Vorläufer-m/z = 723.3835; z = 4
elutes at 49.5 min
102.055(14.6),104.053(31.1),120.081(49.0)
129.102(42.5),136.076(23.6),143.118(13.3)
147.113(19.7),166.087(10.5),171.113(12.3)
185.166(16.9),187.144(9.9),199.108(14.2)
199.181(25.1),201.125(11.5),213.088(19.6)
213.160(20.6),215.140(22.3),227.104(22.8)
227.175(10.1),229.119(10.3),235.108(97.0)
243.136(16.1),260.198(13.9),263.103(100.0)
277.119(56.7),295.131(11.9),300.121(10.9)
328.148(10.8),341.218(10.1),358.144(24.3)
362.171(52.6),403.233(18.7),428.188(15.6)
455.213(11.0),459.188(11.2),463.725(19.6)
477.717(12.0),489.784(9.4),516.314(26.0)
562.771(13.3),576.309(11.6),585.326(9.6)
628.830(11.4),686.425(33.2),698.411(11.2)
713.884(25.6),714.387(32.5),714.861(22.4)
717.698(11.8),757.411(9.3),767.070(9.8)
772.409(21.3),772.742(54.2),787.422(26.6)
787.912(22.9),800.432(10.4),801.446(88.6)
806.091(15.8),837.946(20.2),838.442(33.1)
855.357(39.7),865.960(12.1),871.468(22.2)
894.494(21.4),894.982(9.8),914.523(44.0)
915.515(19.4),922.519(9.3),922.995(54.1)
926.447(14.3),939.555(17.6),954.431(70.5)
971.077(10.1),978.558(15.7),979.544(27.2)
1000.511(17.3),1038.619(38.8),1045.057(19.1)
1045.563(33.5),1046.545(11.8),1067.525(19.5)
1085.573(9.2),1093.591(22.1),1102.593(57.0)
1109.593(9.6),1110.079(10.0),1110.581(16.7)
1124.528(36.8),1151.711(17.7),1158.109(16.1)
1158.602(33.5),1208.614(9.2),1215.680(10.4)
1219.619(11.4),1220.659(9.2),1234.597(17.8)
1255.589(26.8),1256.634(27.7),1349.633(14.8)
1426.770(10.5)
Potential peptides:
1) DFVITPEMIGLTFGIYN[+0.9840]GKEFKEIK (almost certain, 98%)
Mods: deamidation on N17
Molecular formula: C136H208N28O39S
Calculated mass: 2889.4874 Da
Mass error: +6.0 ppm
Matched intensity: 43%
Cleavages seen: 17 of 24
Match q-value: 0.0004
Taxon: Methanococcus maripaludis
Explained peaks: 102.055 is immonium E, 104.053 is immonium M, 120.081 is immonium F, 129.102 is y1-H2O, 136.076 is immonium Y, 147.113 is y1, 235.108 is a2, 260.198 is y2, 263.103 is b2, 358.144 is internal PEM, 362.171 is b3, 489.784 is y8^2, 576.309 is b5, 628.830 is y10^2, 713.884 is y12^2, 714.387 is y12^2+i, 772.409 is y20^3, 772.742 is y20^3+i, 787.422 is y13^2, 806.091 is y21^3, 837.946 is y14^2, 838.442 is y14^2+i, 894.494 is y15^2, 922.995 is y16^2, 978.558 is y8, 979.544 is y17^2, 1045.057 is y18^2, 1045.563 is y18^2+i, 1093.591 is y9, 1109.593 is y19^2, 1158.109 is y20^2, 1158.602 is y20^2+i, 1208.614 is y21^2, 1426.770 is y12

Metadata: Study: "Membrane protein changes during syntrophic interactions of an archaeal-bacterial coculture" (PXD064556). Species in the dataset: Nitratidesulfovibrio vulgaris str. Hildenborough and Methanococcus maripaludis S2. Proteolysis was carried out with trypsin. The measurements used Orbitrap Exploris 480 as the mass spectrometer and HCD for fragmentation.